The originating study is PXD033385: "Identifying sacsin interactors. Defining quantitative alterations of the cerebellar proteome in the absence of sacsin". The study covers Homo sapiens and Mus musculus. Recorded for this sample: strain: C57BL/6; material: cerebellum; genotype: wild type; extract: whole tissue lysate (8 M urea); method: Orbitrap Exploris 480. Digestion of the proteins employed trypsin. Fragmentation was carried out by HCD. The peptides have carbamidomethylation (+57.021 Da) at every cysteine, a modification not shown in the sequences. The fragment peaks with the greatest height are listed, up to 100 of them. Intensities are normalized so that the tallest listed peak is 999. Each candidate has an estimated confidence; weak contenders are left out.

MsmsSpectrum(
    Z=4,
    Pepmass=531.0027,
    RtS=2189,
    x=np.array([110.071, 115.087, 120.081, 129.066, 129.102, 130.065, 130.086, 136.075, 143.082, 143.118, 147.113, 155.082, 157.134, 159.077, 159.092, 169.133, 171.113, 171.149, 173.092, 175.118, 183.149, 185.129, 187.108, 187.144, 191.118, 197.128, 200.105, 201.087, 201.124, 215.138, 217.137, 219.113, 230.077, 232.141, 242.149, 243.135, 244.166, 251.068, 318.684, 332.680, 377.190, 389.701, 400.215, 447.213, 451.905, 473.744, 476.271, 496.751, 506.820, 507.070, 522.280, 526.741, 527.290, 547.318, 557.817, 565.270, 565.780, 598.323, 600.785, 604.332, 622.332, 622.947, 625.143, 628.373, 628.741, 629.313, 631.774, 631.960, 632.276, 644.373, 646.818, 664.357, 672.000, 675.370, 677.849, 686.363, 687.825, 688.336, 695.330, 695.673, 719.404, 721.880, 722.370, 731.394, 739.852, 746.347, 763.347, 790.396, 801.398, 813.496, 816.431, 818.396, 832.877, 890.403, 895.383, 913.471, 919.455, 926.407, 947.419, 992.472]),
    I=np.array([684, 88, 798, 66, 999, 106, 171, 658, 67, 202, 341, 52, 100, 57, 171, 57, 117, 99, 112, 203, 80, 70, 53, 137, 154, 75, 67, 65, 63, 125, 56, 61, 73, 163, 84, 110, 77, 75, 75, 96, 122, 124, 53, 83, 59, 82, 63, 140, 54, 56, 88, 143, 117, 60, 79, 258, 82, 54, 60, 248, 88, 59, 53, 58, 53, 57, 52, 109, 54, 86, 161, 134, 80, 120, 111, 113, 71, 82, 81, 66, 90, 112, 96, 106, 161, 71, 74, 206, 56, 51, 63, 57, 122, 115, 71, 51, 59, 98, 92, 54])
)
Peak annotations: imm. H = 110.07 | imm. F = 120.08 | imm. Y = 136.08 | imm. W = 159.09 | y1 = 175.12 | y2 = 232.14 | y4-H2O++ = 243.14 | y9+++ = 377.19 | y6++ = 389.70 | y7++ = 447.21 | y8++ = 496.75 | precursor-NH3++++ = 526.74 | y9++ = 565.27 | y15+++ = 631.96 | y10++ = 646.82 | y11++ = 739.85 | y13++ = 832.88 | y14++ = 890.40 | y15++ = 947.42 | y8 = 992.47
Sequence: KVNDGEWYHVDFQRDGR
Confidence: almost certain
Theoretical neutral mass: 2119.9824 Da
Explained intensity: 36%
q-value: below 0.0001